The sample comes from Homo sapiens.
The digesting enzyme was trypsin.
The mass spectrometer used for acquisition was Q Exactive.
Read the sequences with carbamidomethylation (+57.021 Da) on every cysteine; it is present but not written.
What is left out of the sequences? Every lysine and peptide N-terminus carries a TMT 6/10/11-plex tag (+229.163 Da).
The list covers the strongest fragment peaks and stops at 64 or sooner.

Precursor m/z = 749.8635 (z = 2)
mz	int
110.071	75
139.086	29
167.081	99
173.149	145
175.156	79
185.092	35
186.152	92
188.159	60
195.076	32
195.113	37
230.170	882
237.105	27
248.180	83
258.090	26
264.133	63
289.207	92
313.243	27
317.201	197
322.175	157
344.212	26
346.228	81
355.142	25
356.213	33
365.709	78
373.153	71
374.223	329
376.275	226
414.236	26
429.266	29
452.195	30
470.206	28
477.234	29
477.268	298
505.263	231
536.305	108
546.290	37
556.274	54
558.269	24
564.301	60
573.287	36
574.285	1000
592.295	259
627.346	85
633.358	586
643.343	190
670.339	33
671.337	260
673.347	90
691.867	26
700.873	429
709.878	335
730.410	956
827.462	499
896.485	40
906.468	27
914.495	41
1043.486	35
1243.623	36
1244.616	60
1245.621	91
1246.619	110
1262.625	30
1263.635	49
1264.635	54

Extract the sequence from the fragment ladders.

The precursor at m/z 749.8635, charge 2+, has a neutral mass of 1497.712 Da.

y series, C-terminal residue first, counted from water plus a proton (19.018):
y1 376.275: +357.257 = K(+229.16)
y2 536.305: +160.030 = C(+57.02)
y3 633.358: +97.053 = P
y4 730.410: +97.052 = P
y5 827.462: +97.052 = P
From the last y ion up to MH+: 671.26 = a gap, not read here

For the b series, read from the N-terminus and start from a proton (1.007):
b1 317.201: +316.194 = S with the terminal +229.16
b2 374.223: +57.022 = G
b3 505.263: +131.040 = M

Between the cleavages of b 505.263 and y 827.462, by the precursor mass: 167.00 = S(+79.97)

The sequence assigned to this spectrum is SGMS[+79.9663]PPPCK, and its computed mass is 1497.713 Da.

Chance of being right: 0.99
What each peak is: b4-H3PO4 (574.285), y4 (730.410), whole tag (230.170), y3 (633.358), y5 (827.462), precursor-H3PO4^2+ (700.873), b2 (374.223), a3 (477.268), b5-H3PO4 (671.337), b3 (505.263), y1 (376.275), b1 (317.201), y2 (536.305), a1 (289.207), a2 (346.228), y4^2+ (365.709), y6-H3PO4 (896.485), internal PP (195.113), b2-H2O (356.213), internal PPPC (452.195), y5^2+ (414.236), internal PC (258.090), internal PPC (355.142)